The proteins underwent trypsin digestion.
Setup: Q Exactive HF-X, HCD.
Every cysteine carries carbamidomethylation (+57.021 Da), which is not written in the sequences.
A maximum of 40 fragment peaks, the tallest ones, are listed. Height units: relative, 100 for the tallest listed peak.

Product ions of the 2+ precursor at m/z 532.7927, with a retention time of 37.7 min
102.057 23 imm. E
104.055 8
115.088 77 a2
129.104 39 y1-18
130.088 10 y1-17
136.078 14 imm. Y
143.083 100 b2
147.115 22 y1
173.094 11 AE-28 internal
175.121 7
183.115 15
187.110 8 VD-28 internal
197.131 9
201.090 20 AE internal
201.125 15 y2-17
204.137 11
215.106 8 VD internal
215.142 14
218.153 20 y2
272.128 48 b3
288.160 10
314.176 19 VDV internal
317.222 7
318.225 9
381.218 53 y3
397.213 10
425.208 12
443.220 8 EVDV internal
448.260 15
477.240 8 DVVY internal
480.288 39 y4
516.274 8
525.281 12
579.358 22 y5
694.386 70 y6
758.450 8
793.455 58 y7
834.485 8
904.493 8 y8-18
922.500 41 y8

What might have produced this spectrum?
- AAEVDVVYAK (very high)

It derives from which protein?
Ethanolamine utilization microcompartment protein EutL (eutL, A0AAW9JWE1, Carnobacterium maltaromaticum), residues 57 to 66.

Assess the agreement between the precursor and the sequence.
Calc. m/z 532.7848, error +14.9 ppm.